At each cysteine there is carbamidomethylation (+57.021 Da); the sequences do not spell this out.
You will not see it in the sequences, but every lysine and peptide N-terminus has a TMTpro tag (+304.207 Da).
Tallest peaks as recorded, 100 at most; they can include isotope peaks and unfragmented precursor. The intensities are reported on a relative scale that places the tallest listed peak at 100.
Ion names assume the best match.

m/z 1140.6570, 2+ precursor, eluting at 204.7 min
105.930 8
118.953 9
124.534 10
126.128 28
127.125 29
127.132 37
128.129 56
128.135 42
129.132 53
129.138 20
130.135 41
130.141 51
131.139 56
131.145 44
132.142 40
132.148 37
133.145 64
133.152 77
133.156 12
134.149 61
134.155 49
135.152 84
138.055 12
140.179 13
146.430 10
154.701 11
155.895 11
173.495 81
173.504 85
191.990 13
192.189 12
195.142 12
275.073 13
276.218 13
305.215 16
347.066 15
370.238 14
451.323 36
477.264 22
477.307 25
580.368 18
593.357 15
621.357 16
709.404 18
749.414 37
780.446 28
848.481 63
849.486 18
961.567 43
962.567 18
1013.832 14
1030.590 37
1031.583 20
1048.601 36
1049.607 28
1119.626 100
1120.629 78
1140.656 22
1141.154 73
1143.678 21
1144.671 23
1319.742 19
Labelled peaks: y_1 (451.323); y_2 (580.368); y_3 (709.404); y_4 (780.446); y_7 (1119.626); y_9 (1319.742); b_3 (621.357); b_4 (749.414); b_5 (848.481); b_6 (961.567); b_7 (1048.601); b_7-H2O (1030.590); b_8-H2O (1143.678); a_3 (593.357); precursor 2+ (1140.656); tag ion (305.215); reporter (126.128); reporter (127.125); reporter (127.132); reporter (128.129); reporter (128.135); reporter (129.132); reporter (129.138); reporter (130.135); reporter (130.141); reporter (131.139); reporter (131.145); reporter (132.142); reporter (132.148); reporter (133.145); reporter (133.152); reporter (133.156); reporter (134.149); reporter (134.155); reporter (135.152); b_5 13C (849.486); b_6 13C (962.567); b_7 13C (1049.607); y_7 13C (1120.629)
Candidate: SQTQVISIPLEAEEK - 0.99
Elemental formula: C88[13C]14H172N20[15N]4O33
Precursor mass error: +5.5 ppm
Explained intensity: 75%
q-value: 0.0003
Source protein: AHNAK nucleoprotein 2 (Ahnak2, A0A7N9VR94)
Species: Mus musculus
Neutral mass: 2279.299 Da
Residues the ladder does not order: S1-T3, P9-E11

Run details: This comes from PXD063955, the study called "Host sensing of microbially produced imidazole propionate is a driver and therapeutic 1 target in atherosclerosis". The sample was taken from Mus musculus. Protease for the digest: trypsin. The instrument in this experiment was Orbitrap Fusion; ions were fragmented by HCD.